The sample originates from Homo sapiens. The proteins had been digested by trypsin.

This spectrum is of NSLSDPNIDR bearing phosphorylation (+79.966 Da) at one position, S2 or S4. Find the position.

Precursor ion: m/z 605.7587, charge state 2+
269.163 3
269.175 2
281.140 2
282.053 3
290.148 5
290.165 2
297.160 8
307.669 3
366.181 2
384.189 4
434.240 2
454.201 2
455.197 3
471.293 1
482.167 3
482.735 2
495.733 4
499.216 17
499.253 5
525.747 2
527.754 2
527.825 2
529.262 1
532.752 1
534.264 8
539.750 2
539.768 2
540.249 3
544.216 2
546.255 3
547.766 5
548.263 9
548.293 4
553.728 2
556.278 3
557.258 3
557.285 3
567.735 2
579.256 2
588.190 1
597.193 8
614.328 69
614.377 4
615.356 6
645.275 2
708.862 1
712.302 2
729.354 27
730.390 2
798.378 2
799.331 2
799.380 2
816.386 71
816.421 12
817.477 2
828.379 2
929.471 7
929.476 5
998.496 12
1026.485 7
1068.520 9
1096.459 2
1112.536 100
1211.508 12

There is a fit between b2 at 282.053, y7 at 816.386 and y8 at 929.471 and S2, and none between b2 at 282.053, y7 at 816.386 and y8 at 929.471 and S4. The position is S2, as in NS[Phospho]LSDPNIDR.

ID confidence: 99%
What each peak is: 816.386 is y7, 614.328 is y5, 729.354 is y6, 499.216 is b5-H3PO4, 998.496 is y9-H3PO4, 297.160 is b3-H3PO4, 597.193 is b5, 929.471 is y8, 290.148 is y2, 384.189 is b4-H3PO4, 482.167 is b4, 282.053 is b2, 307.669 is y5++, 798.378 is y7-H2O